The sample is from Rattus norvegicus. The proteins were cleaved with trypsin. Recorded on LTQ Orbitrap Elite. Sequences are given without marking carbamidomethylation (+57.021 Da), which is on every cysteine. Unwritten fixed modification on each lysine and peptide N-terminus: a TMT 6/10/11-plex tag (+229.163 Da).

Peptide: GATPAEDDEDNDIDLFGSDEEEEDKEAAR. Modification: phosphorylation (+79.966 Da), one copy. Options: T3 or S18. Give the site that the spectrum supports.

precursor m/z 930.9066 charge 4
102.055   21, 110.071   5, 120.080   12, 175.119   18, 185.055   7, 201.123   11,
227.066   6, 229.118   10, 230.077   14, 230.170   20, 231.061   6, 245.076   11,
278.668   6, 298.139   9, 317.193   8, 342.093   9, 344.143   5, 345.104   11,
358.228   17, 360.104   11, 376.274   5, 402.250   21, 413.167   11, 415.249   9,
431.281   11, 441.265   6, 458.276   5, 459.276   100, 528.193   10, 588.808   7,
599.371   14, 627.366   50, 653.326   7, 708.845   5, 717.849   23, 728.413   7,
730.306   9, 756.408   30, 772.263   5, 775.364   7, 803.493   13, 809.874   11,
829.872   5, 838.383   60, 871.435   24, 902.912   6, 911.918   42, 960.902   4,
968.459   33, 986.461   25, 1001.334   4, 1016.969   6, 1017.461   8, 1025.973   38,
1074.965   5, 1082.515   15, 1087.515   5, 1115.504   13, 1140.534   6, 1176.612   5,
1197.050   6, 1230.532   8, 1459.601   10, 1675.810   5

Assigned site S18: GATPAEDDEDNDIDLFGS(+79.97)DEEEEDKEAAR. Judged by b3 at 459.276, b5 at 627.366 and b6 at 756.408, the fit is to S18 and not to T3.

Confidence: confident
Identified fragments:
- 459.276: b3
- 838.383: y13-H3PO4(2+)
- 627.366: b5
- 911.918: y14-H3PO4(2+)
- 1025.973: y16-H3PO4(2+)
- 968.459: b8-H2O
- 756.408: b6
- 986.461: b8
- 871.435: b7
- 717.849: y10(2+)
- 402.250: y5(2+)
- 102.055: imm E
- 230.170: tag ion
- 175.119: y1
- 358.228: b2
- 1082.515: y17-H3PO4(2+)
- 599.371: a5
- 230.077: internal-DN
- 1115.504: b9
- 803.493: y5
- 120.080: imm F
- 360.104: internal-EDD
- 245.076: internal-ED
- 431.281: a3
- 345.104: internal-DND
- 809.874: y12-H3PO4(2+)
- 413.167: internal-PAED
- 201.123: internal-DI-CO
- 528.193: internal-PAEDD
- 229.118: internal-DI
- 1459.601: b12
- 298.139: internal-PAE
- 342.093: internal-EDD-H2O
- 1230.532: b10
- 317.193: y3
- 588.808: y8(2+)
- 653.326: y9(2+)
- 728.413: a6
- 775.364: y11(2+)
- 231.061: internal-DD
- 441.265: b3-H2O
- 227.066: internal-ED-H2O
- 1197.050: y19-H3PO4(2+)
- 1074.965: y16(2+)
- 1176.612: y8
- 708.845: y10-H2O(2+)
- 344.143: internal-DID
- 1087.515: a9
- 960.902: y14(2+)